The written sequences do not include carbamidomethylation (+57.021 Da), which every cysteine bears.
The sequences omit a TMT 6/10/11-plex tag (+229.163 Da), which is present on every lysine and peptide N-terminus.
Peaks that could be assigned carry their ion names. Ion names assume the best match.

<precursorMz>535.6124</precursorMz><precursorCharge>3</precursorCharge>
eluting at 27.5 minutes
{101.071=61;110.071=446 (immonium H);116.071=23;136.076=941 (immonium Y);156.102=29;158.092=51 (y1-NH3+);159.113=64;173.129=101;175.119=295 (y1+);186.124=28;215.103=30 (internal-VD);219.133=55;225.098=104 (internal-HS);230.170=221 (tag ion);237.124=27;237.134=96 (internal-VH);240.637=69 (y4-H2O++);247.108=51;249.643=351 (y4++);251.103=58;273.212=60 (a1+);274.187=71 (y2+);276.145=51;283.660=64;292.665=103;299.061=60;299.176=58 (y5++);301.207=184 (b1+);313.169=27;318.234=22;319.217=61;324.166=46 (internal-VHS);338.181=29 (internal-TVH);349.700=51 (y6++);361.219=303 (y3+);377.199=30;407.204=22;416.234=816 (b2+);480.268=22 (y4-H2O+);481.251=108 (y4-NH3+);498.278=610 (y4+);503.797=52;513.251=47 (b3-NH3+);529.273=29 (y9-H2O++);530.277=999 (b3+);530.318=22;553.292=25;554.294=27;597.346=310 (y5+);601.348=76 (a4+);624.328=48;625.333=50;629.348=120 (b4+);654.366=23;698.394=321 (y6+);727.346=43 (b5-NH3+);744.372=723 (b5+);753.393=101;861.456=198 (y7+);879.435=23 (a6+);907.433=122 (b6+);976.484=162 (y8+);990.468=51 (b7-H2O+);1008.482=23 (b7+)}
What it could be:
  AN(+0.98)NVDYTVHSVR | 98%
Theoretical neutral mass: 1603.8157 Da | Intensity explained: 86% | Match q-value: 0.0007 | Taxon: Rattus norvegicus | Observed mass: 1603.815 Da | Residues the ladder does not order: none

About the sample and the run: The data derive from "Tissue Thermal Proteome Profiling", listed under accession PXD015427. The sample is from Rattus norvegicus. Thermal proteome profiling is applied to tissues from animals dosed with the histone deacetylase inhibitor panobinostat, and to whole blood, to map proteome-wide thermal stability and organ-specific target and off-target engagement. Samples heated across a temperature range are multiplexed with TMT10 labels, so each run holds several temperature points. For digestion, trypsin was used. The measurements used Q Exactive as the mass spectrometer and HCD for fragmentation.